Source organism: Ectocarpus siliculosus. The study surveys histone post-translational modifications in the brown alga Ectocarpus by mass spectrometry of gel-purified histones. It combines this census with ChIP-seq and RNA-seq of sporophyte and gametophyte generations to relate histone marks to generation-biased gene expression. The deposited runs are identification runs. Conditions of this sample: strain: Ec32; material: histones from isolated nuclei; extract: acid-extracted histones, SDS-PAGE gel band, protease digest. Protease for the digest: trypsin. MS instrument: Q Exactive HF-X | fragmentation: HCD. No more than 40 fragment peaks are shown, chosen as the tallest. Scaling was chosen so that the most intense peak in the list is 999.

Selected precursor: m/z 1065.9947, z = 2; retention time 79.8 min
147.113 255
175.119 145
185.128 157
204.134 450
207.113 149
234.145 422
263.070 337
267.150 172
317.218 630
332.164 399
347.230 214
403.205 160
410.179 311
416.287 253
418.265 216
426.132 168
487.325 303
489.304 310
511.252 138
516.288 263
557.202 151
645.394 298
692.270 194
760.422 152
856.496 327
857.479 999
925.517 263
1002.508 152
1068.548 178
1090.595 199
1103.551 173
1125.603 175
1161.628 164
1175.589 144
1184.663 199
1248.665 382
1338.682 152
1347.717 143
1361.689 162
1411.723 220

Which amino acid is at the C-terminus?
Lysine, written K.

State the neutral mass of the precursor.
Evaluating 2 × (m/z − 1.00728) gives 2129.975 Da.

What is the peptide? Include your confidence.
1) FFDM[Oxidation]YYSANQM[Oxidation]TLAVLGK (99%)

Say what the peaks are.
y1 = 147.113, y2 = 204.134, y3 = 317.218, y4 = 416.287, y5 = 487.325, y10 = 1090.595, y11 = 1161.628, y12 = 1248.665, y13 = 1411.723, b4 = 557.202, y12-64 = 1184.663, a2 = 267.150, internal DM[Oxidation]Y = 426.132

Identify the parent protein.
Insulysin (Esi_0007_0230, D8LRX2), residues 326 to 343.